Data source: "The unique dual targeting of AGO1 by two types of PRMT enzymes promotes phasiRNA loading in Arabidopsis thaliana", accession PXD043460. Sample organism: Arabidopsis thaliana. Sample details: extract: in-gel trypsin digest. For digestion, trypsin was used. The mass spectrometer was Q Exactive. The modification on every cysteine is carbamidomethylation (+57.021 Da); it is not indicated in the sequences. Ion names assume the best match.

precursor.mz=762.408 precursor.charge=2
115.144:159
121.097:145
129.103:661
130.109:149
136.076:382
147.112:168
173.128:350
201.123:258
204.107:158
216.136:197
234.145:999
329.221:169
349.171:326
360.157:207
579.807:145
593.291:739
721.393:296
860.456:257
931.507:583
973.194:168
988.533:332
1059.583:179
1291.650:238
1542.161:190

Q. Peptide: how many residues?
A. A total of 14 residues.

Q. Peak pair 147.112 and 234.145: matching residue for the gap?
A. The match is serine (S): gap 87.033, residue mass 87.032.

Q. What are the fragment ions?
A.
- y1, 147.112
- y2, 234.145
- y3, 349.171
- y5, 593.291
- y8, 860.456
- b2, 216.136
- b3, 329.221
- b7, 721.393
- b9, 931.507
- y1-H2O, 129.103
- y12-NH3, 1291.650
- b11-NH3(2+), 579.807
- internal SL-CO, 173.128
- internal SL, 201.123
- internal PFD, 360.157
- immonium Y, 136.076

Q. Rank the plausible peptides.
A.
1. KSLYTAGPLPFDSK (0.99)

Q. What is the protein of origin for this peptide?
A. Protein argonaute 5 (AGO5, Q9SJK3), residues 220 to 233; the same sequence is also encoded elsewhere (other genes: 3).

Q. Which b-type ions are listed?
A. b2, b3, b7 and b9.

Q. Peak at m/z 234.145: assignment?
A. The signal at m/z 234.145 is annotated y2: the last 2 residues (SK), charge 1+.